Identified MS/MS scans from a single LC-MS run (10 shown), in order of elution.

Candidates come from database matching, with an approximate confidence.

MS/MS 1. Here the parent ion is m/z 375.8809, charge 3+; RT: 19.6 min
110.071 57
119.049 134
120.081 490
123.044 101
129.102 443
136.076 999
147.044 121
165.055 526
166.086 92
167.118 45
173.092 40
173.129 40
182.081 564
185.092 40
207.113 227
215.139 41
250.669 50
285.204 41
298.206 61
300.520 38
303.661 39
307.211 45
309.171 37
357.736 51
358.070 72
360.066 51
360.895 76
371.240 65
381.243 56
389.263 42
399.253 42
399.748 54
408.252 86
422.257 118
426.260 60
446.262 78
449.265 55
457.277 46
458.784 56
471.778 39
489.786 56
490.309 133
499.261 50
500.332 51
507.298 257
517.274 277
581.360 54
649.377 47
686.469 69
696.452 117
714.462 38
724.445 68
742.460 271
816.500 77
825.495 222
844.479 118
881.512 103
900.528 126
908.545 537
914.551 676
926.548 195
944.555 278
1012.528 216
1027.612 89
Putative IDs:
* RKSKLETTY	very high
Error: +1.7 ppm; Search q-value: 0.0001; Organism: Homo sapiens
Matched peaks:
mz,ion
136.076,immonium Y
182.081,y1
250.669,b4^2
285.204,b2
298.206,b5-18^2
307.211,b5^2
422.257,b7^2
500.332,b4
714.462,a6
724.445,b6-18
742.460,b6
825.495,b7-18
926.548,b8-18
944.555,b8

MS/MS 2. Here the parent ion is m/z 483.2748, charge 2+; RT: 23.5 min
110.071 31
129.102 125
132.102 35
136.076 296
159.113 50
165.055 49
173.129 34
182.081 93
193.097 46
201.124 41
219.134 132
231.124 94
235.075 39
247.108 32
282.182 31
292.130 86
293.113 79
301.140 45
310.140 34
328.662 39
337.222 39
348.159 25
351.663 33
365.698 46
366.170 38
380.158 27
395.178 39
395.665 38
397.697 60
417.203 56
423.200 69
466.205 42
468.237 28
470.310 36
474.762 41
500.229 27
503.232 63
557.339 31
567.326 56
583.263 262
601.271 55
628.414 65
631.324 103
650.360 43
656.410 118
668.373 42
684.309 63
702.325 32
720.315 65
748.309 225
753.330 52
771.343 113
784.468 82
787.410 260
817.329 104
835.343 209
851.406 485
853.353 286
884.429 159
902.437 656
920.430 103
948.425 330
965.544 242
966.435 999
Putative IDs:
* KKNVSVQY	high
Error: +0.9 ppm; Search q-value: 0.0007; Organism: Homo sapiens
Matched peaks:
mz,ion
136.076,immonium Y
182.081,y1
292.130,y2-18
293.113,y2-17
310.140,y2
470.310,b4
474.762,prec-17^2
557.339,b5
628.414,a6
656.410,b6
784.468,b7
965.544,prec
Further peaks fit a co-eluting peptide: DGYKHM(ox)SL, charge 2, m/z 483.72; its peaks: y1 132.102, y2 219.134, y3 366.170, y4 503.232, b5 601.271, y5 631.324, b6 748.309, b7 835.343, y7 851.406

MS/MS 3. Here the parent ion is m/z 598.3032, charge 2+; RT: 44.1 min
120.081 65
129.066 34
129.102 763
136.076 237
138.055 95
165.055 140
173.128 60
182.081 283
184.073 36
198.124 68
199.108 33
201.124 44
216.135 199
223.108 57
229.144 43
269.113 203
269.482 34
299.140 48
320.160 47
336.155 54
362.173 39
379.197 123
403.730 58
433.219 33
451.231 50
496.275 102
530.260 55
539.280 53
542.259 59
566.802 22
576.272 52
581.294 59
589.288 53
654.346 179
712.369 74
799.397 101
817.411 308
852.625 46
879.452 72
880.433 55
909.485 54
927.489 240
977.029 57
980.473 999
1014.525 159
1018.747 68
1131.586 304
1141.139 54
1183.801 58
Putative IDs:
* SKYYKGSLSY	very high
Error: -0.2 ppm; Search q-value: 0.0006; Organism: Homo sapiens
Matched peaks:
mz,ion
136.076,immonium Y
173.128,internal SL-28
182.081,y1
198.124,b2-18
199.108,b2-17
201.124,internal SL
216.135,b2
269.113,y2
362.173,b3-17
379.197,b3
542.259,b4
654.346,y6
799.397,y7-18
817.411,y7
909.485,b8-18
927.489,b8
980.473,y8
1014.525,b9

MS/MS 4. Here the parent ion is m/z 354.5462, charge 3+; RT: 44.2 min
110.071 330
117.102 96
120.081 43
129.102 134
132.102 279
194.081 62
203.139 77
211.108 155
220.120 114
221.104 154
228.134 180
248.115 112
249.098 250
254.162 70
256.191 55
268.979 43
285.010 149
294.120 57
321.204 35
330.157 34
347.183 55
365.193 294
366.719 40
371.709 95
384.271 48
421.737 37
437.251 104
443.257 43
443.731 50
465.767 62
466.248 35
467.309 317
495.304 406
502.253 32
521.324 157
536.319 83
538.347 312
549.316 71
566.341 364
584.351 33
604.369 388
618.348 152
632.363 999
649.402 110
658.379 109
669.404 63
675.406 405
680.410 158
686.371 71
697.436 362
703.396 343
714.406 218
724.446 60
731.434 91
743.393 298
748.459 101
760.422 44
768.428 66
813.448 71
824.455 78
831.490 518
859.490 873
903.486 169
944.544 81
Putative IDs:
* VQHPRLQAL	very high
Error: +2.5 ppm; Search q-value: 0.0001; Organism: Homo sapiens
Matched peaks:
mz,ion
110.071,immonium H
132.102,y1
203.139,y2
211.108,b2-17
228.134,b2
347.183,b3-18
365.193,b3
421.737,b7-17^2
465.767,b8^2
495.304,internal PRLQ
566.341,internal PRLQA
618.348,b5
680.410,y6-17
697.436,y6
714.406,b6-17
731.434,b6
831.490,a7
859.490,b7

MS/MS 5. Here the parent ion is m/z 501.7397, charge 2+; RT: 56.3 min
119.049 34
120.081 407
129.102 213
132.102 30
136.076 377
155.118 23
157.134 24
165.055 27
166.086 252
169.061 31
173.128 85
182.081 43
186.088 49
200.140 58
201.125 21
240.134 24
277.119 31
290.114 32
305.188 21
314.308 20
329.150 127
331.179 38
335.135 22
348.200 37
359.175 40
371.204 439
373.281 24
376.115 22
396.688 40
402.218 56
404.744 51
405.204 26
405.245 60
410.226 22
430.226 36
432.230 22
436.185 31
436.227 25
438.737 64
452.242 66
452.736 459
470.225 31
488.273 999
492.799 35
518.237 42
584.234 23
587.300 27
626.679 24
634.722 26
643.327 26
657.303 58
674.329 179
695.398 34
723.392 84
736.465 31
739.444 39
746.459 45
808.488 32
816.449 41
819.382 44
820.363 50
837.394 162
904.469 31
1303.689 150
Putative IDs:
* AKMATGNYF	very high
Error: +0.8 ppm; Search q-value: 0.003; Organism: Homo sapiens
Matched peaks:
mz,ion
120.081,immonium F
136.076,immonium Y
166.086,y1
200.140,b2
329.150,y2
331.179,b3
335.135,internal GNY
402.218,b4
432.230,internal KMAT
436.185,internal TGNY
584.234,y5-17
657.303,b7-17
674.329,b7
819.382,b8-18
820.363,b8-17
837.394,b8

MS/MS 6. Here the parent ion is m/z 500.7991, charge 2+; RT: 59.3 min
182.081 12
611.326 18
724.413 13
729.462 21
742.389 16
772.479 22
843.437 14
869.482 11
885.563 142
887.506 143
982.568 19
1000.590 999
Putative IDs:
* DRTVRLQL	high
Error: +1.1 ppm; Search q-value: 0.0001
Matched peaks:
mz,ion
611.326,b5-17
724.413,b6-17
729.462,y6
869.482,b7
885.563,y7
1000.590,prec

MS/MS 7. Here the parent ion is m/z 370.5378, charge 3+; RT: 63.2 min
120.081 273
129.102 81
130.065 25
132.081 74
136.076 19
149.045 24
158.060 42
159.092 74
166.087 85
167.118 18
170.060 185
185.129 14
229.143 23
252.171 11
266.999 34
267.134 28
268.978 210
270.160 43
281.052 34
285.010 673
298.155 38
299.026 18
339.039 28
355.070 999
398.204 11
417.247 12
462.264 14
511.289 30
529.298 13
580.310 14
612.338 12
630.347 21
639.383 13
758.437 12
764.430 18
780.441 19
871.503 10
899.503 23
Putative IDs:
* WKEGTKITF	high
Error: -0.1 ppm; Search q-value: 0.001
Matched peaks:
mz,ion
120.081,immonium F
159.092,immonium W
166.087,y1
267.134,y2
298.155,b2-17
462.264,y8^2

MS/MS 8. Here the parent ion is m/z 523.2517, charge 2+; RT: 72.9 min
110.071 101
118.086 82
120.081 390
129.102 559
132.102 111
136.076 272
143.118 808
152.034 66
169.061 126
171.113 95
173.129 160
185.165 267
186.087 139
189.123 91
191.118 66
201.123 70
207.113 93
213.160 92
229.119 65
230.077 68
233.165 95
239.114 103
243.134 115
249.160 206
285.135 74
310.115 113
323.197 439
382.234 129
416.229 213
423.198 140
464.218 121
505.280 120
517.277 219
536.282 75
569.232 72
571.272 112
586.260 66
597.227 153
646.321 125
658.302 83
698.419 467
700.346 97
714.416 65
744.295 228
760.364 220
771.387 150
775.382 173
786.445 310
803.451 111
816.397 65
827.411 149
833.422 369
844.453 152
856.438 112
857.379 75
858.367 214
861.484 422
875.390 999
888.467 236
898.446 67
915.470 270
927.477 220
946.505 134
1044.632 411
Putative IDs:
* GLDNETHFL	very high
Error: +1.2 ppm; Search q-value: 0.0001; Organism: Homo sapiens
Matched peaks:
mz,ion
110.071,immonium H
120.081,immonium F
132.102,y1
143.118,a2
171.113,b2
416.229,y3
517.277,y4
646.321,y5
760.364,y6
857.379,y7-18
858.367,y7-17
875.390,y7

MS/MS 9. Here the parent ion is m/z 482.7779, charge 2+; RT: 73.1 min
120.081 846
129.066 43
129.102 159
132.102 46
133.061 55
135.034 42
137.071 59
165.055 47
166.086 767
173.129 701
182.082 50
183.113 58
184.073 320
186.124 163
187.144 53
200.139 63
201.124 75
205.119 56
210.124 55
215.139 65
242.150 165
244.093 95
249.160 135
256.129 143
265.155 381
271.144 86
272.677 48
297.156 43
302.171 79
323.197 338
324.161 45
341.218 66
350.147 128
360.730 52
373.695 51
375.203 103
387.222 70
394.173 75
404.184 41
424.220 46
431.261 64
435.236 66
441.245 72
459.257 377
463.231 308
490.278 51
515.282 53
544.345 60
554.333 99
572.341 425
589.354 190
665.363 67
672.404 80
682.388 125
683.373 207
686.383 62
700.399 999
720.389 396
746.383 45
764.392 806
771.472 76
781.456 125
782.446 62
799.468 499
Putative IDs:
* GKSSVIQVF	very high
Error: +2.4 ppm; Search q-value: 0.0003; Organism: Homo sapiens
Matched peaks:
mz,ion
120.081,immonium F
166.086,y1
186.124,b2
242.150,internal IQ
256.129,b3-17
265.155,y2
341.218,internal VIQ
375.203,y3-18
387.222,internal SSVI
431.261,a5
441.245,b5-18
459.257,b5
544.345,a6
554.333,b6-18
572.341,b6
672.404,a7
682.388,b7-18
683.373,b7-17
700.399,b7
771.472,a8
781.456,b8-18
782.446,b8-17
799.468,b8

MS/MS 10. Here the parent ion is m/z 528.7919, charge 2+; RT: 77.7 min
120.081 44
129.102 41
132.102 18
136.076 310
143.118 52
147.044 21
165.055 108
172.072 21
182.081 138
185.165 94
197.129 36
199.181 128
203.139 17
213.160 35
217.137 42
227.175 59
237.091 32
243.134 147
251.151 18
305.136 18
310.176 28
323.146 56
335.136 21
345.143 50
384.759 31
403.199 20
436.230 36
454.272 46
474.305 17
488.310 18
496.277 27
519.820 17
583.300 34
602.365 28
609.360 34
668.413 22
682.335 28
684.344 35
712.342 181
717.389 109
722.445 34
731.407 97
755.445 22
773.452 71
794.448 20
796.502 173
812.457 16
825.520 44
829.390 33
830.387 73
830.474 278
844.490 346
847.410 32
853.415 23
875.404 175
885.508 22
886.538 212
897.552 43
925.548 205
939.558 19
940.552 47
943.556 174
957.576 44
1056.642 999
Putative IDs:
* GNYLISVKY	high
Error: +3.9 ppm; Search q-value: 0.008; Organism: Homo sapiens
Matched peaks:
mz,ion
136.076,immonium Y
172.072,b2
182.081,y1
310.176,y2
335.136,b3
496.277,y4
609.360,y5
722.445,y6
885.508,y7

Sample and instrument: Sample from Homo sapiens. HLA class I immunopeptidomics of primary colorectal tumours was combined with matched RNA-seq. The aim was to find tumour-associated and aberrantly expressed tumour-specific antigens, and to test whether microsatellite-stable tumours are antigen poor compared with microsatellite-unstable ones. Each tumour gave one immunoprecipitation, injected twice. Sample conditions: material: primary tumor tissue (colon); clinical group: colorectal adenocarcinoma; extract: HLA class I peptides (W6/32 immunoprecipitation). The peptides were analyzed without enzymatic digestion. The mass spectrometer used for acquisition was Orbitrap Ascend.